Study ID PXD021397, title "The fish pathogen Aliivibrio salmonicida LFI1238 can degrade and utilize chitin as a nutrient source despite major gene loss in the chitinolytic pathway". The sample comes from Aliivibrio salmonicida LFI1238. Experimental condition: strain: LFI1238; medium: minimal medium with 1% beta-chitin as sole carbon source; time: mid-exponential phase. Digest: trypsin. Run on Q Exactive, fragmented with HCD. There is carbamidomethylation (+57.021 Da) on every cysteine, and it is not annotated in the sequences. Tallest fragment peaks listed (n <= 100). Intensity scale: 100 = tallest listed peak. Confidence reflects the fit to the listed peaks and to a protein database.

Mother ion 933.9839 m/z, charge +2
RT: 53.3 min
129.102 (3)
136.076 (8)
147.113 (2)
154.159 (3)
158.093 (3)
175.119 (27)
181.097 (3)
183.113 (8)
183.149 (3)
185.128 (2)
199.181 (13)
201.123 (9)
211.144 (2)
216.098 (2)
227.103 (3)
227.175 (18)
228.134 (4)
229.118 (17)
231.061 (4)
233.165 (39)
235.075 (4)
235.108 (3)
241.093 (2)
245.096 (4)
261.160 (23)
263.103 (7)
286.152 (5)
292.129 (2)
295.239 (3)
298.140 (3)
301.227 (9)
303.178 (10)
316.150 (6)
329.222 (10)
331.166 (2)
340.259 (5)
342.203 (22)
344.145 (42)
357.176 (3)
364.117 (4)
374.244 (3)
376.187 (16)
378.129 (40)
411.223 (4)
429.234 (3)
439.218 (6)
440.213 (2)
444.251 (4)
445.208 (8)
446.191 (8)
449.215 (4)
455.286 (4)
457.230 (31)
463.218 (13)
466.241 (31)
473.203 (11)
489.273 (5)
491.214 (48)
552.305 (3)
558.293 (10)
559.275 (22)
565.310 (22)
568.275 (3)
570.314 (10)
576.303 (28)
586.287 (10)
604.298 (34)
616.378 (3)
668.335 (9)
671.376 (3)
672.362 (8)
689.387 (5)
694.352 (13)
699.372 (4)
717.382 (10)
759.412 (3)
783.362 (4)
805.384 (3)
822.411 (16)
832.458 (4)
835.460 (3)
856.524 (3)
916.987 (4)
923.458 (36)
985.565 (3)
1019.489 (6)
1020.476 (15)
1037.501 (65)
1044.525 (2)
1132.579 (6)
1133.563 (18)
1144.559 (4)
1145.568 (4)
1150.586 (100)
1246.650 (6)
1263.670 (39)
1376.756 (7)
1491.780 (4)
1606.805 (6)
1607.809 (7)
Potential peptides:
1. LFDDLILNTQEVYQR 0.99
Modified residues: none | Error: +0.5 ppm | Explained intensity: 80% | Order not shown by the fragments: L1-F2
Fragment annotation: 175.12 -> y1 +R, 303.18 -> y2 +Q, 466.24 -> y3 +Y, 565.31 -> y4 +V, 694.35 -> y5 +E, 822.41 -> y6 +Q, 923.46 -> y7 +T, 1037.50 -> y8 +N, 1150.59 -> y9 +L, 1263.67 -> y10 +I, 1376.76 -> y11 +L, 1491.78 -> y12 +D, 1606.81 -> y13 +D, 261.16 -> b2 +LF, 376.19 -> b3 +D, 491.21 -> b4 +D, 604.30 -> b5 +L, 717.38 -> b6 +I, 158.09 -> y1-NH3, 286.15 -> y2-NH3, 449.22 -> y3-NH3, 805.38 -> y6-NH3, 1019.49 -> y8-H2O, 1020.48 -> y8-NH3, 1132.58 -> y9-H2O, 1133.56 -> y9-NH3, 1246.65 -> y10-NH3, 473.20 -> b4-H2O, 586.29 -> b5-H2O, 699.37 -> b6-H2O, 233.17 -> a2, 463.22 -> a4, 576.30 -> a5, 689.39 -> a6, 199.18 -> int LI-CO, 201.12 -> int DL-CO, 216.10 -> int NT, 227.18 -> int LI, 228.13 -> int LN, 229.12 -> int DL, 231.06 -> int DD, 235.11 -> int FD-CO, 263.10 -> int FD, 292.13 -> int YQ, 340.26 -> int LIL, 342.20 -> int DLI, 344.15 -> int DDL, 357.18 -> int QEV, 378.13 -> int FDD, 455.29 -> int DLIL, 457.23 -> int DDLI, 136.08 -> immonium Y, 1607.81 -> y13 M+1